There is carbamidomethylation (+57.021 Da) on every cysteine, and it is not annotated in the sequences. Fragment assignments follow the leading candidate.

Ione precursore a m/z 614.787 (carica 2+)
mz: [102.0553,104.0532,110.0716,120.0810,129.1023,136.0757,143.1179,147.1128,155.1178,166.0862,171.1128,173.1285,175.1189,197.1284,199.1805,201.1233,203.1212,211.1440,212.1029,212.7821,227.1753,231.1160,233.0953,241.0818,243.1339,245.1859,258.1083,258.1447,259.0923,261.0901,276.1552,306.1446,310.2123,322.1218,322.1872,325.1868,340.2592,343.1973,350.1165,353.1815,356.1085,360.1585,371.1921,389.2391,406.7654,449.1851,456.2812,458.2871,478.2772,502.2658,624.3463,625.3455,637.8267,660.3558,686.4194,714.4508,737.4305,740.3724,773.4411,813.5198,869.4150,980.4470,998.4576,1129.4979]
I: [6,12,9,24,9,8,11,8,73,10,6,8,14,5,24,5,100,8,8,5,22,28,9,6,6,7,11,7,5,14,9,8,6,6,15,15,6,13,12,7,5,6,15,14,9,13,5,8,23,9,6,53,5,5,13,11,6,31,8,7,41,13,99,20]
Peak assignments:
- 175.12: y1 +R
- 322.19: y2 +F
- 478.28: y4 +GV
- 625.35: y5 +F
- 740.37: y6 +D
- 869.42: y7 +E
- 998.46: y8 +Q[+0.9840]
- 1129.50: y9 +M
- 231.12: b2 +VM
- 360.16: b3 +Q[+0.9840]
- 980.45: y8-H2O
- 203.12: a2
- 233.10: internal MQ[+0.9840]-CO
- 241.08: internal Q[+0.9840]E-H2O
- 259.09: internal Q[+0.9840]E
- 261.09: internal MQ[+0.9840]
- 102.06: E immonium
- 104.05: M immonium
- 120.08: F immonium
Sequence: VMQ[+0.9840]EDFGVFR
Assignment confidence: 0.99
Modified residues: deamidation on Q3
Calculated mass: 1227.5594 Da
Intensity explained: 52%
Bonds covered: 8 of 9
Species: Legionella pneumophila
Neutral mass: 1227.559 Da
Order not fixed by the main ion series: G7-V8

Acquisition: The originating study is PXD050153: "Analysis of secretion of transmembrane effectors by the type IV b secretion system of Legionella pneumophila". Species of origin: Legionella pneumophila. The proteins were cleaved with trypsin. Instrument: Q Exactive; fragmentation: HCD.